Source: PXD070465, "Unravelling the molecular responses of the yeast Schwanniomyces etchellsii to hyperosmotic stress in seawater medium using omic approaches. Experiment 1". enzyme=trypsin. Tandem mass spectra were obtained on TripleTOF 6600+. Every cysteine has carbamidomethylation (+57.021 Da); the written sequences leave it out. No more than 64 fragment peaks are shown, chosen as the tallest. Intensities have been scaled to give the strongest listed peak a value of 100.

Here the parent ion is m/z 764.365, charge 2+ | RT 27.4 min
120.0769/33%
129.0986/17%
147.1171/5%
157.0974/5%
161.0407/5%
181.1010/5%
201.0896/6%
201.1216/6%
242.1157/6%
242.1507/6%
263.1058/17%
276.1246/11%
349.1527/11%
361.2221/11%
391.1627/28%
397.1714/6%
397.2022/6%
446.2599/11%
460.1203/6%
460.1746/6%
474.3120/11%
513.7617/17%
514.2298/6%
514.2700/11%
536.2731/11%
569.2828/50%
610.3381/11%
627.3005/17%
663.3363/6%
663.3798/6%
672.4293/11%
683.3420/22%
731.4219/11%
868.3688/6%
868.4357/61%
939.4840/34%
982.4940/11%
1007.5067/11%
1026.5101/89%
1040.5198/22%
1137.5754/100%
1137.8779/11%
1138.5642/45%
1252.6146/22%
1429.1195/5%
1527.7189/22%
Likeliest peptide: AGFDPTAGQFFVDR - 99%
Chemical formula: C70H98N18O21 | Calculated monoisotopic mass: 1526.7154 Da | Intensity explained: 47% | Bonds covered: 7 of 13 | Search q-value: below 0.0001 | Order not shown by the fragments: A1-F3, G8-Q9, F11-R14
Labelled peaks:
y4	536.2731
y5	683.3420
y7	868.4357
y8	939.4840
y9	1040.5198
y10	1137.5754
y10++	569.2828
y11	1252.6146
b4	391.1627
parent	1527.7189
int FD	263.1058